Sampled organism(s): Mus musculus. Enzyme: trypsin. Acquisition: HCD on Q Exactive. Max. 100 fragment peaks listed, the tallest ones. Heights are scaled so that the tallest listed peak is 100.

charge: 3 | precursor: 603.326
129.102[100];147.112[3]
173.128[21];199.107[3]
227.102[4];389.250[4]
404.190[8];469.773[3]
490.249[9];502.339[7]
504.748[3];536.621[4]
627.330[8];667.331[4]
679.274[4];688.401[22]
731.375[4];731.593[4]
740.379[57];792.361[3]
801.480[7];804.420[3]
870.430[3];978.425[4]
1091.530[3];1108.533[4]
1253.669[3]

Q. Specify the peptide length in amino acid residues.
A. The peptide is 16 residues long.

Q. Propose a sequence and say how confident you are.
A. SLKPESGGNHIADLK(gg)K
Est. probability: 99%

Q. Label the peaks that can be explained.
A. [(129.102, "y1-H2O"), (740.379, "y13++"), (688.401, "y5"), (173.128, "a2"), (627.330, "y11++"), (801.480, "y6"), (502.339, "y3"), (536.621, "y14+++"), (731.375, "y13-H2O++"), (389.250, "y2"), (227.102, "PE internal"), (804.420, "y14++"), (199.107, "PE-CO internal"), (870.430, "b9"), (469.773, "y7++"), (1253.669, "y11"), (147.112, "y1")]